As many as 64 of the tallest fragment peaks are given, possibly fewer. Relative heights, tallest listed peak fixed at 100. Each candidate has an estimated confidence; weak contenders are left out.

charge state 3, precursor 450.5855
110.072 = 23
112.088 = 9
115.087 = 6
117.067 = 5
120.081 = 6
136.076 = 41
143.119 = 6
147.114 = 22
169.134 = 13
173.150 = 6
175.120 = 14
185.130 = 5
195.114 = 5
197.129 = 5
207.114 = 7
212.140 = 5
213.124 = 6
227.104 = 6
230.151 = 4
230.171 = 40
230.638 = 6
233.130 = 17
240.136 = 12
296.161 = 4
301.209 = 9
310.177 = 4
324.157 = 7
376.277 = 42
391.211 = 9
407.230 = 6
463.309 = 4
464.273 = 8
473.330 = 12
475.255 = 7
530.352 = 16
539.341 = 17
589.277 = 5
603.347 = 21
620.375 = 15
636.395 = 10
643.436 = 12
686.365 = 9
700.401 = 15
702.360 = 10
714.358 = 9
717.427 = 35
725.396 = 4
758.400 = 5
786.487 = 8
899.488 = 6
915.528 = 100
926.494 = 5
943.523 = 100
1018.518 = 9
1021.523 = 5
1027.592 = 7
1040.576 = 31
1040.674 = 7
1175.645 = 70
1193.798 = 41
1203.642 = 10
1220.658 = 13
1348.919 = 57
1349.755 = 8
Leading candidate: AYRPPEPYK[TMT6plex] [65%]
Assigned peaks: 376.277 -> y_1, 136.076 -> Imm-Y, 230.171 -> intact tag, 539.341 -> y_2, 636.395 -> y_3, 112.088 -> Imm-R-NH3, 714.358 -> b_6, 391.211 -> b_3, 686.365 -> a_6, 1349.755 -> precursor, 207.114 -> a_2

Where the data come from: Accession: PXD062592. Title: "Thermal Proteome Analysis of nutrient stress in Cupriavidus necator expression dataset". Sampled organism(s): Cupriavidus necator H16. The sample: strain: H16; material: cells. Proteins were cut into peptides with trypsin. Run on Q Exactive. Peaks come from MaxQuant's processed lists, in which most multiply charged fragments are given as 1+.